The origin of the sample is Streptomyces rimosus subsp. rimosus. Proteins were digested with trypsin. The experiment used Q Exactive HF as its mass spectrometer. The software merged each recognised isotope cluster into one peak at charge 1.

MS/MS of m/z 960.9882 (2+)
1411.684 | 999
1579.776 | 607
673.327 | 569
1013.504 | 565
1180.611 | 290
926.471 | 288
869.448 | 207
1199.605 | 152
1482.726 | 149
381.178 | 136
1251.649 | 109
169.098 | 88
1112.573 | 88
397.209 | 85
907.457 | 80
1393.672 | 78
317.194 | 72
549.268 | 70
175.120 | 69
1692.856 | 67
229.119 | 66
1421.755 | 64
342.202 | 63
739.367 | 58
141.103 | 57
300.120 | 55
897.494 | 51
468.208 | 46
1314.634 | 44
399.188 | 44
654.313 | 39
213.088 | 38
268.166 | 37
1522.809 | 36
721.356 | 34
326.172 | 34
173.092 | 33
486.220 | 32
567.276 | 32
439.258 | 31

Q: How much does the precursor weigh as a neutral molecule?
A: Neutral mass: 1919.962 Da; formula: (m/z − 1.00728) × 2.

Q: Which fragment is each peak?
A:
141.103,internal PA-CO
169.098,internal PA
175.120,y1
213.088,internal PD
229.119,b2
300.120,internal PDS
317.194,y3
326.172,internal DIP
342.202,b3
381.178,internal PAPD
397.209,internal DIPA
399.188,internal PDSV
439.258,b4
468.208,internal PAPDS
486.220,internal PDSVS
567.276,internal PAPDSV
673.327,y7
869.448,y9
926.471,y10
1013.504,y11
1112.573,y12
1199.605,y13
1314.634,y14
1393.672,y15-H2O
1411.684,y15
1482.726,y16
1579.776,y17
1692.856,y18

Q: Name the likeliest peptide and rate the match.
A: LDIPAPDSVSGPVPGSDAAR
Chance of being right: 0.99

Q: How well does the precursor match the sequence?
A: Expected m/z 960.9867; deviation +1.5 ppm.

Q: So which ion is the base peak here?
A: Identity of m/z 1411.684: y15 - the last 15 residues (PDSVSGPVPGSDAAR), charge 1+.